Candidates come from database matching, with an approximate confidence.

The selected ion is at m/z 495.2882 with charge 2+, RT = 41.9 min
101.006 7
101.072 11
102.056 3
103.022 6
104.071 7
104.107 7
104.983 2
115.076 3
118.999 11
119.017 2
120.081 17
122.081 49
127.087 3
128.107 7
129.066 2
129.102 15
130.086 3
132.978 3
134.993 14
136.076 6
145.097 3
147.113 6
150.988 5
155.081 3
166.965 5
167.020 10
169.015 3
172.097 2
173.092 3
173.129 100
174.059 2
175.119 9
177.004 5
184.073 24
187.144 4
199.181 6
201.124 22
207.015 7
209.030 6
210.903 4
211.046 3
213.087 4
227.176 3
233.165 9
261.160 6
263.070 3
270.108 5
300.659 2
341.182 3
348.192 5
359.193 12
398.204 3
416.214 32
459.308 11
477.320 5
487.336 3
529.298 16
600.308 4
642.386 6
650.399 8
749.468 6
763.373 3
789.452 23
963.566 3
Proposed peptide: TVFLIGPDK
Match probability: 99%
Lower-ranked matches: none in contention
Formula: C47H76N10O13 | Calculated mass: 988.5593 Da | Explained intensity: 51% | Bond coverage: 6 of 8 | Protein: Uncharacterized protein (BOX15_Mlig004483g1, A0A267ELJ2) | Protein positions: 131-139 | Organism: Macrostomum lignano | Order not shown by the fragments: T1-V2, P7-D8
Marked peaks: 173.13 is a2, 416.21 is y4, 789.45 is y7, 201.12 is b2, 120.08 is F immonium, 529.30 is y5, 129.10 is y1-H2O, 359.19 is y3, 233.17 is int FL-CO, 199.18 is int LI-CO, 261.16 is int FL, 147.11 is y1, 642.39 is y6, 270.11 is int GPD, 348.19 is b3, 213.09 is int PD, 155.08 is int GP, 341.18 is y3-H2O, 127.09 is int GP-CO, 130.09 is y1-NH3, 227.18 is int LI, 398.20 is y4-H2O
Probably mixed in: TVTAM(ox)DVVYALKR [z=3] - 175.12 is y1, 487.34 is y4, 650.40 is y5, 749.47 is y6, 963.57 is y8

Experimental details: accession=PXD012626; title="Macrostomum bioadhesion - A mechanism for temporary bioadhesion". Organism(s): Macrostomum lignano. Sample conditions: strain: DV1. The sample was digested using trypsin. The peptide ions were fragmented by HCD; the mass spectrometer was Q Exactive.